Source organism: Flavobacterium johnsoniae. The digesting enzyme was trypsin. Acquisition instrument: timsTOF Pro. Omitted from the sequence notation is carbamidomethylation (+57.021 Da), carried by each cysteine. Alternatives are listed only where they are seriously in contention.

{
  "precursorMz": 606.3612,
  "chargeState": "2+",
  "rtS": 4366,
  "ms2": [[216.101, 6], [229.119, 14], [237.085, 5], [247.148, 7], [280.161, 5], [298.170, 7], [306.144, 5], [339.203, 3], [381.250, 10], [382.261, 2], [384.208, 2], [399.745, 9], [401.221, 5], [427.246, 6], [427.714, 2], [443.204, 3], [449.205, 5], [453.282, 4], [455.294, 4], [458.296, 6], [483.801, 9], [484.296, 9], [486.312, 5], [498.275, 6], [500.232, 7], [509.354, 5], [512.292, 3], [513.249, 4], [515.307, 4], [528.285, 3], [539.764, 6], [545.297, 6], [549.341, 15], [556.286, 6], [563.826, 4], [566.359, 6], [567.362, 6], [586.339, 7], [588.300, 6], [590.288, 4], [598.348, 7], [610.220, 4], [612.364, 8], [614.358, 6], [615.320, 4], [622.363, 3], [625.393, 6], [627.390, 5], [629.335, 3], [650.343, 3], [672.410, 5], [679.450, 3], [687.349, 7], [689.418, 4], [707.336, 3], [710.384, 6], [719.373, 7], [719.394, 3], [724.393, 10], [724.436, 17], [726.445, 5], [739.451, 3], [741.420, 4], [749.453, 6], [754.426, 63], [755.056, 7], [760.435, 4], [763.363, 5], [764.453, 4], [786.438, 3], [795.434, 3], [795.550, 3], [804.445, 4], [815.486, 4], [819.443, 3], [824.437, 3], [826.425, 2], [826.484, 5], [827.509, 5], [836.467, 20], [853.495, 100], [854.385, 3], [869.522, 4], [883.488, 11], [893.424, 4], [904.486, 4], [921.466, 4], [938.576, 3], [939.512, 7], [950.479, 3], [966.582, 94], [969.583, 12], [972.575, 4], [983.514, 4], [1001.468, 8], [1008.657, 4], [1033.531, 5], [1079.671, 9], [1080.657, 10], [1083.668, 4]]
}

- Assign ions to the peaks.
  {"b8": 853.495, "b9": 966.582, "b7": 754.426, "b8-NH3": 836.467, "y10++": 549.341, "y2-NH3": 229.119, "y9": 969.583, "int PILG": 381.250, "y10-NH3": 1080.657, "b10": 1079.671, "b9++": 483.801, "y4": 458.296, "b8++": 427.246, "b5": 566.359, "int LGMV": 401.221, "b4": 453.282, "int PILGM": 512.292, "y6-NH3": 629.335}

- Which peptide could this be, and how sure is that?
  #1 NKPILGMVIIN [0.99]

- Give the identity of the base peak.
  mz=853.495; ion=b8; description=the first 8 residues (NKPILGMV), charge 1+

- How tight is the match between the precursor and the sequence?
  Taking 606.3627 as the calculated m/z, the error equals -2.4 ppm.